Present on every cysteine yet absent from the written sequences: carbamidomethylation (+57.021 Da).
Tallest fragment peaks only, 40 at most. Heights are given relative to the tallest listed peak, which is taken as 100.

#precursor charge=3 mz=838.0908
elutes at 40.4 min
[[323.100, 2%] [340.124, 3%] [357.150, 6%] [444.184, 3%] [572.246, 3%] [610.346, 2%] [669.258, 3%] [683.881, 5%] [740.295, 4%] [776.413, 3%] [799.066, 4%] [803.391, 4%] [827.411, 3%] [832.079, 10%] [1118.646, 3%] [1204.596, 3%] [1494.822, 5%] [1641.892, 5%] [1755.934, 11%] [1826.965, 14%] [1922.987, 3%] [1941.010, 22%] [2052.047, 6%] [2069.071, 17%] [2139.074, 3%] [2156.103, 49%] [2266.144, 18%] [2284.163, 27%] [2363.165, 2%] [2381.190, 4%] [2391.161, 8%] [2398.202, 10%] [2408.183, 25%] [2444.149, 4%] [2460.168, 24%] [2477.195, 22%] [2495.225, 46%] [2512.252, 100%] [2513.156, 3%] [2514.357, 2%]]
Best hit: NNQSQNANFQFTTLKDVGATSVK
Confidence: confident
Modifications: none | Formula: C107H170N32O38 | Mass error: +6.0 ppm | Matched intensity: 69% | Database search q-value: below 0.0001 | Precursor neutral mass: 2511.251 Da | Stretches of unproven order: T13-K15, D16-K23
Marked peaks: 340.124: b3-17, 357.150: b3, 444.184: b4, 572.246: b5, 610.346: y12^2, 669.258: b6-17, 683.881: y13^2, 740.295: b7-17, 776.413: y8, 832.079: prec-18^3, 1118.646: y11, 1494.822: y14, 1641.892: y15, 1755.934: y16, 1826.965: y17, 1922.987: y18-18, 1941.010: y18, 2052.047: y19-17, 2069.071: y19, 2139.074: y20-17, 2156.103: y20, 2266.144: y21-18, 2284.163: y21, 2381.190: y22-17, 2398.202: y22, 2512.252: prec

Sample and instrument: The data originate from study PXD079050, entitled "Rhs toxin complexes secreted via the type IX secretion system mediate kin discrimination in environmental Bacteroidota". The sample analysed here came from Chryseobacterium nematophagum. Recorded for this sample: material: culture supernatant (secreted proteins); genotype: wild type; time: overnight culture; extract: TCA precipitation. Protease used: trypsin. Instrument used: timsTOF HT.